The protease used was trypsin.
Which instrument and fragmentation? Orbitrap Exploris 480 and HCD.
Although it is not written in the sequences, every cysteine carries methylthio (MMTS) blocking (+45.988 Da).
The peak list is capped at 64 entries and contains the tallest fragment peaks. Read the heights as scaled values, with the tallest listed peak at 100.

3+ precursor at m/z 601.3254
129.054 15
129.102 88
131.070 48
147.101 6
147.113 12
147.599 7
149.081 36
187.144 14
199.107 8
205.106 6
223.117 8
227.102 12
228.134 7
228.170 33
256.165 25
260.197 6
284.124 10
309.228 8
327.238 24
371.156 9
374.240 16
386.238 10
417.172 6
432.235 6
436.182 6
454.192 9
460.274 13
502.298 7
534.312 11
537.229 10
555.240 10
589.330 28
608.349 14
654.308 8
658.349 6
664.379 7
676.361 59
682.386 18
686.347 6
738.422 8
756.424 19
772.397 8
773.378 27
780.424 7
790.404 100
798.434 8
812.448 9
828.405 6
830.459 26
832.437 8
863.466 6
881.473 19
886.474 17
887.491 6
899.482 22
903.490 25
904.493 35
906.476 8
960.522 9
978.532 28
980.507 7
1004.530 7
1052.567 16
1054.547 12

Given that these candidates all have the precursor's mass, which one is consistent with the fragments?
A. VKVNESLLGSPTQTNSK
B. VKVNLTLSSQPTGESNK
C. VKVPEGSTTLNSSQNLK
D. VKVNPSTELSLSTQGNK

Result: C, VKVPEGSTTLNSSQNLK. Totals of matched b and y ions: 3 for A, 3 for B, 13 for C and 3 for D.

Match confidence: near certain, 99%
Peak annotations:
m/z 147.113: y1 +K
m/z 260.197: y2 +L
m/z 374.240: y3 +N
m/z 502.298: y4 +Q
m/z 589.330: y5 +S
m/z 676.361: y6 +S
m/z 790.404: y7 +N
m/z 903.490: y8 +L
m/z 1004.530: y9 +T
m/z 228.170: b2 +VK
m/z 327.238: b3 +V
m/z 798.434: b8
m/z 899.482: b9 +T
m/z 129.102: y1-H2O
m/z 658.349: y6-H2O
m/z 772.397: y7-H2O
m/z 773.378: y7-NH3
m/z 309.228: b3-H2O
m/z 780.424: b8-H2O
m/z 881.473: b9-H2O
m/z 199.107: internal PE-CO
m/z 227.102: internal PE
m/z 228.134: internal LN
m/z 284.124: internal PEG
m/z 371.156: internal PEGS
m/z 417.172: internal NSSQ